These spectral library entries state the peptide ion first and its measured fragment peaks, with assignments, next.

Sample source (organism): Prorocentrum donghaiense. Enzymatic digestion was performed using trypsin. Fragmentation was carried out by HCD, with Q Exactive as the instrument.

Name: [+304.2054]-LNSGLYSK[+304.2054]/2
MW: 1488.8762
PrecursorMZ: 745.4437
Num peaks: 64
110.072 5
128.062 16
136.076 8 Imm-Y
139.086 7
141.093 12
141.103 15
143.100 30
145.100 25
145.109 19
147.109 22
149.116 6
157.097 5
159.104 7
161.110 12
163.099 4
163.111 8
165.117 4
166.101 12
175.118 7
201.183 100
203.184 30
205.190 17
219.193 55
221.194 17
243.116 34
249.106 4
249.129 27
251.137 11
255.086 21
259.092 35
304.227 4
305.209 26 cleaved tag
362.232 4
364.682 6
376.245 19
404.274 4
418.293 38 b1+
421.703 35
451.316 32 y1+
457.244 4
467.097 6
471.237 6
532.338 7 b2+
538.343 23 y2+
539.353 4
549.370 4
676.389 13 b4+
701.407 6 y3+
737.430 4
761.481 6 a5+
769.405 27
789.468 7 b5+
839.446 13
842.408 5
871.517 12 y5+
930.258 4
952.541 6 b6+
1021.530 5
1184.681 5
1185.671 44
1271.682 5
1329.749 5
1345.739 5
1347.760 5
Estimated probability: 99%

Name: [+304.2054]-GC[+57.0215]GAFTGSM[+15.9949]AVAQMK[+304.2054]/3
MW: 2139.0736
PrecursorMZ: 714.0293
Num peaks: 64
101.071 15 Imm-Q
110.071 53
136.075 15
139.086 10
141.093 20
141.103 19
143.100 28
143.118 10
145.100 32
145.109 20
147.108 26
153.066 17
159.103 17
161.110 17
163.097 14
163.111 20
165.117 12
166.102 10
171.112 10
175.119 18
200.103 14
201.183 100
203.183 35
205.190 13
219.080 6
219.193 76
221.194 27
223.200 14
228.098 23
233.131 12
235.073 11
259.093 16
261.099 13
305.210 39 cleaved tag
323.221 18
346.705 10
362.231 15 b1+
375.131 9
376.246 13
399.200 12
404.275 14
440.716 19
449.722 20
451.314 86 y1+
469.227 26
503.737 18
512.744 20
522.260 16 b2+
579.284 18 b3+
582.357 41 y2+
586.257 20
622.329 11 a4+
650.320 62 b4+
681.905 15
693.391 16 y3-NH3+
710.413 17 y3+
769.391 11 a5+
781.452 58 y4+
797.386 62 b5+
880.523 10 y5+
898.433 19 b6+
955.460 18 b7+
1024.480 29 b8-H2O+
1042.489 11 b8+
Estimated probability: 99%

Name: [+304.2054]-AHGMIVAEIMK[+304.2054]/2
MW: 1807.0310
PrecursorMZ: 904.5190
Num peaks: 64
110.071 27 Imm-H
129.102 8
139.086 14
141.092 14
141.102 9
143.099 31
145.099 21
145.109 28
147.108 39
149.116 6
175.118 7
183.112 7
183.148 7
201.182 95
203.183 40
205.189 21
211.143 15
219.193 65
221.193 23
223.199 7
233.163 15
244.127 17
305.207 50 cleaved tag
325.185 7
326.126 6 internal HGM
340.186 15
351.185 8
358.171 6
376.245 100 b1+
407.727 9 b5++
439.210 6 internal HGMI
451.313 89 y1+
476.283 9
485.310 22 a2+
492.784 7 b7++
513.305 39 b2+
522.343 27
557.297 18 b8++
570.326 30 b3+
582.357 28 y2+
593.385 38
664.420 20
673.368 18 a4+
695.434 8 y3+
701.363 38 b4+
738.362 7
778.463 24
814.444 35 b5+
849.495 32
895.512 16 y5+
913.518 22 b6+
978.546 9
984.548 15 b7+
994.579 19 y6+
1113.605 30 b8+
1114.590 9
1188.683 27
1226.673 9 b9+
1295.711 7 y9+
1302.692 6
1357.703 6 b10+
1432.786 8 y10+
1503.819 37
1504.797 23
Estimated probability: 99%